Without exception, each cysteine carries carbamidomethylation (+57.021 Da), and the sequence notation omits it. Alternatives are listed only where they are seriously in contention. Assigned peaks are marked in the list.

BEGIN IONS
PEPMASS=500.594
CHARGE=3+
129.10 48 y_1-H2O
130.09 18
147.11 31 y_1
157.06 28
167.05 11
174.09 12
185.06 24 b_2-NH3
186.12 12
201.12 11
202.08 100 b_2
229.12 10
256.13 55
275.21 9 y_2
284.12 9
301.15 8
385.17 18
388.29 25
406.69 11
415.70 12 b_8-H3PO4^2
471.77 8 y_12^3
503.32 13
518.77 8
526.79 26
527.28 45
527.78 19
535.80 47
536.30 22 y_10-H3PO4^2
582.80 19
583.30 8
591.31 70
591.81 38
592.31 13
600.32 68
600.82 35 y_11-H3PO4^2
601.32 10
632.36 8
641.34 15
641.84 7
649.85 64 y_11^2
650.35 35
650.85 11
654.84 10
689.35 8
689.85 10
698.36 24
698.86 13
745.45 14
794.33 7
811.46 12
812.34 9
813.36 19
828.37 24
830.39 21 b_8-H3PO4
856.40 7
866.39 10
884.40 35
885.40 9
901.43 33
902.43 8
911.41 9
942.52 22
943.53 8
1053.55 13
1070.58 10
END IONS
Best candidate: SNELGM[Oxidation]S[Phospho]ILLAKK (0.98)
Modified residues: oxidation on M6 and phosphorylation on S7; Monoisotopic mass: 1498.7466 Da; Intensity explained: 27%; Bond coverage: 4 of 12; Precursor neutral mass: 1498.760 Da; Order not shown by the fragments: E3-A11

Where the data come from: The analysed material came from Plasmodium berghei anka. Experimental condition: strain: ANKA; extract: anti-HA co-immunoprecipitation. Fragments were measured at unit resolution, so match them within 0.5 m/z.